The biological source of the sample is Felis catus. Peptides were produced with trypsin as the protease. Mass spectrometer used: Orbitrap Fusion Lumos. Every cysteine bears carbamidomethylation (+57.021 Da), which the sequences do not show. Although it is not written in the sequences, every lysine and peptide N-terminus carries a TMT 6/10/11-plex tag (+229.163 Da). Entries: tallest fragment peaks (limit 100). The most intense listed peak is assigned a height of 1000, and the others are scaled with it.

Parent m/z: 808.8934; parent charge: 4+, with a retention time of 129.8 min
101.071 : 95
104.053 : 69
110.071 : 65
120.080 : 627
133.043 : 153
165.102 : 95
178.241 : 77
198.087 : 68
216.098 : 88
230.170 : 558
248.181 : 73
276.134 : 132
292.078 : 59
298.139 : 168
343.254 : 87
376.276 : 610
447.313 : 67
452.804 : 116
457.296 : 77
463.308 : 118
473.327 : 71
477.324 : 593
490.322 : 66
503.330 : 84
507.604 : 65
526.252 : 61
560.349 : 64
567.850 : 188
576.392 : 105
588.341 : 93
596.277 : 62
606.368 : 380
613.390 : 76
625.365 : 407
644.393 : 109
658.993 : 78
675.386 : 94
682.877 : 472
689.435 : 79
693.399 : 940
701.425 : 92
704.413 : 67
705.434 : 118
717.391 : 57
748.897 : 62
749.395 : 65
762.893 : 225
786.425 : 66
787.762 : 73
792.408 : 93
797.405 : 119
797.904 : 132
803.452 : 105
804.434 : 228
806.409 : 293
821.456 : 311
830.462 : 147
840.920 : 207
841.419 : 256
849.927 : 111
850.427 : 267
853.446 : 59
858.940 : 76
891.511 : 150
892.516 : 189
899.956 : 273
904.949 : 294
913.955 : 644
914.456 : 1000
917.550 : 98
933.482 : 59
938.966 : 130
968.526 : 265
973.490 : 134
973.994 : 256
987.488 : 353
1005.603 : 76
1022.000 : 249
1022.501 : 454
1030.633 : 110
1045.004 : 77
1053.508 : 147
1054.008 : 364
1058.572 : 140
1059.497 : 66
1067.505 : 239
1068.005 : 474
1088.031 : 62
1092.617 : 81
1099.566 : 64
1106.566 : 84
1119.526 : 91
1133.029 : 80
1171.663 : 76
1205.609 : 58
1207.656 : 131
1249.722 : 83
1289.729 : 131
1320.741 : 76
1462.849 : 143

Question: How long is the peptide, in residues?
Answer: 21 residues in total.

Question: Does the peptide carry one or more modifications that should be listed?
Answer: Reportable modification: yes; deamidation on N7.

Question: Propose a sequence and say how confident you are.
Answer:
  LFGKTEN(+0.98)DCSSQFCMFQSETK 99%

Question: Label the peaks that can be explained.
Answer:
m/z 914.456: b12++ 13C
m/z 693.399: y4
m/z 913.955: b12++
m/z 120.080: immonium F
m/z 376.276: y1
m/z 477.324: y2
m/z 230.170: tag ion
m/z 1068.005: b14++ 13C
m/z 682.877: b8++
m/z 625.365: b7++
m/z 606.368: y3
m/z 987.488: b13++
m/z 821.456: y5
m/z 904.949: b12-H2O++
m/z 806.409: b10++
m/z 968.526: y6
m/z 841.419: b11-NH3++
m/z 1067.505: b14++
m/z 804.434: y5-NH3
m/z 762.893: b9++
m/z 840.920: b11-H2O++
m/z 567.850: b6++
m/z 133.043: immonium C(cam)
m/z 797.904: b10-H2O++ 13C
m/z 276.134: int(QF)
m/z 797.405: b10-H2O++
m/z 452.804: b4++
m/z 849.927: b11++
m/z 803.452: y5-H2O
m/z 101.071: immonium Q
m/z 675.386: y4-H2O
m/z 216.098: int(SQ)
m/z 343.254: b1
m/z 503.330: b5++
m/z 1249.722: b7
m/z 1133.029: b15++
m/z 104.053: immonium M
m/z 198.087: int(SQ-H2O)
m/z 490.322: b2
m/z 1099.566: y7
m/z 292.078: int(CM)

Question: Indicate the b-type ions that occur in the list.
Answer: b1, b2, b4, b5, b6, b7, b8, b9, b10, b11, b12, b13, b14 and b15.

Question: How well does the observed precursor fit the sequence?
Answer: -1.5 ppm, based on a calculated m/z of 808.8947.